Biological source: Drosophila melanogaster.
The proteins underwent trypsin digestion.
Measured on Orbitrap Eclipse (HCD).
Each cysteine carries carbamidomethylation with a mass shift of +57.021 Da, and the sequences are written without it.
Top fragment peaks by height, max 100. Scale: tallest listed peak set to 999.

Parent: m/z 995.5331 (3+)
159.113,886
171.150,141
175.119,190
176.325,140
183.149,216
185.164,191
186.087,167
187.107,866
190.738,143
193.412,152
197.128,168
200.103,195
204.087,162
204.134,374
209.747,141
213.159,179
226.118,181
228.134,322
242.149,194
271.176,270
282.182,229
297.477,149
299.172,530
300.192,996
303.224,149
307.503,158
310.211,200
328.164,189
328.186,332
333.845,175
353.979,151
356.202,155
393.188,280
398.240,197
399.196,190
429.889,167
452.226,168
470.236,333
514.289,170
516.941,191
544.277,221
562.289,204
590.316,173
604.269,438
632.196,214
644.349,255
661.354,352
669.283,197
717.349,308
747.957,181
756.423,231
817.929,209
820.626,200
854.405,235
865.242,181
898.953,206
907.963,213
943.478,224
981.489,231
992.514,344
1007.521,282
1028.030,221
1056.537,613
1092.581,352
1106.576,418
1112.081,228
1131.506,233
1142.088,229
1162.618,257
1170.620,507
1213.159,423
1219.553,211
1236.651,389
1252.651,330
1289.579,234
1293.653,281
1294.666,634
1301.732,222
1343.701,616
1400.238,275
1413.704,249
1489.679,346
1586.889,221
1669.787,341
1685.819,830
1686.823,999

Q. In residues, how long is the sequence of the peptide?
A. 29 amino acid residues.

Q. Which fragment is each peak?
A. y2 +GK at 204.134, y6 at 604.269, y7 +L at 717.349, y8 +H at 854.405, y10 +YN at 1131.506, y12 +AS at 1289.579, y14 +SI at 1489.679, y16 +PV at 1685.819, y19^2 +GIK at 992.514, y20^2 +A at 1028.030, y21^2 +G at 1056.537, y23^2 +LV at 1162.618, y25^2 +DF at 1293.653, b2 +SV at 187.107, b3 +L at 300.192, b5 +VD at 514.289, b6 +F at 661.354, y17-17^2 at 898.953, b3-18 at 282.182, b7-18 at 756.423, a2 at 159.113, internal GAG at 186.087, internal VGA at 228.134, internal AGI at 242.149, internal GAGI at 299.172, internal LVD at 328.186, internal LGNN at 399.196, y16+i at 1686.823

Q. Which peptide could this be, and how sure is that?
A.
1. SVLVDFLVGAGIKPVSIASYNHLGNNDGK, probability 0.99

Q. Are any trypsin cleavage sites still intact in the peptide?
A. No missed cleavages.

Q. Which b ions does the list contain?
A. b2, b3, b5 and b6.